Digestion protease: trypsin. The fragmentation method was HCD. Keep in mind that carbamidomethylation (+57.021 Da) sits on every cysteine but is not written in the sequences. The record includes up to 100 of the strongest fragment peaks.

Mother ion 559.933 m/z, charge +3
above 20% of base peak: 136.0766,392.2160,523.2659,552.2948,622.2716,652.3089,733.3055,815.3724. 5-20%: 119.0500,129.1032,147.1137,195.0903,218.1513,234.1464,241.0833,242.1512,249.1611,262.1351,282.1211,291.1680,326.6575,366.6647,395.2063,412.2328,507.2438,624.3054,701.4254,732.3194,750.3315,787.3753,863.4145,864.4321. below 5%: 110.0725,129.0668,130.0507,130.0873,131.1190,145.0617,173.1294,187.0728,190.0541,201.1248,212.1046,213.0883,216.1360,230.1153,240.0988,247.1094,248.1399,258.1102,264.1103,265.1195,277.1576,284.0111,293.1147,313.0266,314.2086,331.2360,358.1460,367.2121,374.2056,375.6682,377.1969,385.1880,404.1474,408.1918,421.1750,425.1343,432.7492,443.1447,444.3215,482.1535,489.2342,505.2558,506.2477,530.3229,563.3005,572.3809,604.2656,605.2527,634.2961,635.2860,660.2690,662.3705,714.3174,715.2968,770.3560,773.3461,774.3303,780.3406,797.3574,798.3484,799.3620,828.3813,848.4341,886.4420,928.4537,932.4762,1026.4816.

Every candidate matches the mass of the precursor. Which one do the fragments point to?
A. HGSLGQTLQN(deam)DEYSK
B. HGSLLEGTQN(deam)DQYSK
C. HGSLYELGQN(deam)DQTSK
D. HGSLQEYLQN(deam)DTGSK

Answer: D
Count of matched b and y ions: 5 for A, 5 for B, 5 for C and 20 for D.

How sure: firm
Ion assignments: y1 at 147.11, y2 at 234.15, y3 at 291.17, y4 at 392.22, y5 at 507.24, y6 at 622.27, y7 at 750.33, y7(2+) at 375.67, y8 at 863.41, y9 at 1026.48, b2 at 195.09, b3 at 282.12, b4 at 395.21, b5 at 523.27, b5(2+) at 262.14, b6 at 652.31, b6(2+) at 326.66, b7 at 815.37, b7(2+) at 408.19, b8 at 928.45, y1-H2O at 129.10, y1-NH3 at 130.09, y2-H2O at 216.14, y4-H2O at 374.21, y5-H2O at 489.23, y6-H2O at 604.27, y7-H2O at 732.32, y7-NH3 at 733.31, y7-H2O(2+) at 366.66, b3-H2O at 264.11, b4-H2O at 377.20, b5-H2O at 505.26, b6-H2O at 634.30, b6-NH3 at 635.29, b7-H2O at 797.36, b7-NH3 at 798.35, b13-NH3(2+) at 714.32, a4 at 367.21, a7 at 787.38, GS internal at 145.06, SL-CO internal at 173.13, SL internal at 201.12, QE-CO internal at 230.12, QE-H2O internal at 240.10, LQ internal at 242.15, YL-CO internal at 249.16, QE internal at 258.11, EY-CO internal at 265.12, YL internal at 277.16, EY internal at 293.11, QEY internal at 421.18, immonium H at 110.07, immonium Y at 136.08